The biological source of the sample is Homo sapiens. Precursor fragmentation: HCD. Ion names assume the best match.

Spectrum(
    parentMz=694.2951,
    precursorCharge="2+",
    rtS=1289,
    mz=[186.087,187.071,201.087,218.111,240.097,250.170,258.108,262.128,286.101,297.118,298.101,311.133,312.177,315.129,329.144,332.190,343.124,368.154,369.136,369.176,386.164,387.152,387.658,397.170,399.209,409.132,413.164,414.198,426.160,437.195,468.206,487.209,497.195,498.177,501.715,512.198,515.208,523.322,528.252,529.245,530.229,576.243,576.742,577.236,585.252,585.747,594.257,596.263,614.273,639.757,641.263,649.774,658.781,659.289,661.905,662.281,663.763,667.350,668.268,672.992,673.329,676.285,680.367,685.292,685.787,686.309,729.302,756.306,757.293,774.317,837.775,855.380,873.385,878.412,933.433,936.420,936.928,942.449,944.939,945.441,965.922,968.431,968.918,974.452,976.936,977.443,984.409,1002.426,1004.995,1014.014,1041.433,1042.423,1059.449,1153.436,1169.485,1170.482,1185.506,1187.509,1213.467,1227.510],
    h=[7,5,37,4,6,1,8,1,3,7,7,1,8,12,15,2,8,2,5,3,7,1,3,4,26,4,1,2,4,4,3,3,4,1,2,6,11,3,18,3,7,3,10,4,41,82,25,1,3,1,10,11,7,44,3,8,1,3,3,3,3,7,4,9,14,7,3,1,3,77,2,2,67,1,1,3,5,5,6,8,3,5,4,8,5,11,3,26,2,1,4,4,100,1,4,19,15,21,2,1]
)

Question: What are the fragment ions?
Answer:
* 312.177 = y2
* 399.209 = y3
* 528.252 = y4
* 659.289 = y5
* 774.317 = y6
* 387.658 = y6^2+
* 873.385 = y7
* 437.195 = y7^2+
* 1002.426 = y8
* 501.715 = y8^2+
* 1059.449 = y9
* 530.229 = y9^2+
* 1187.509 = y10
* 594.257 = y10^2+
* 658.781 = y11^2+
* 201.087 = b2
* 329.144 = b3
* 386.164 = b4
* 515.208 = b5
* 614.273 = b6
* 729.302 = b7
* 1213.467 = b11
* 756.306 = y6-H2O
* 757.293 = y6-NH3
* 855.380 = y7-H2O
* 984.409 = y8-H2O
* 1041.433 = y9-H2O
* 1042.423 = y9-NH3
* 1169.485 = y10-H2O
* 1170.482 = y10-NH3
* 585.252 = y10-H2O^2+
* 585.747 = y10-NH3^2+
* 649.774 = y11-H2O^2+
* 311.133 = b3-H2O
* 368.154 = b4-H2O
* 369.136 = b4-NH3
* 497.195 = b5-H2O
* 498.177 = b5-NH3
* 596.263 = b6-H2O
* 685.292 = p-H2O^2+
* 685.787 = p-NH3^2+
* 186.087 = int QG
* 187.071 = int GE
* 240.097 = int EQ-H2O
* 258.108 = int EQ
* 297.118 = int EQG-H2O
* 315.129 = int EQG
* 414.198 = int QGEV

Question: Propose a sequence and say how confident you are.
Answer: AEQGEVDMESHR, near certain

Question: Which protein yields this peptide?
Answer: CD99 antigen (CD99, P14209), residues 159 to 170.

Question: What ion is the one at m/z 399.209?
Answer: m/z 399.209 is labelled y3, which refers to the last 3 residues (SHR), charge 1+.

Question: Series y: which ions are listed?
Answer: y2, y3, y4, y5, y6, y7, y8, y9, y10 and y11.

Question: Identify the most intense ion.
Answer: m/z: 1059.449 | Ion: y9 | Description: the last 9 residues (GEVDMESHR), charge 1+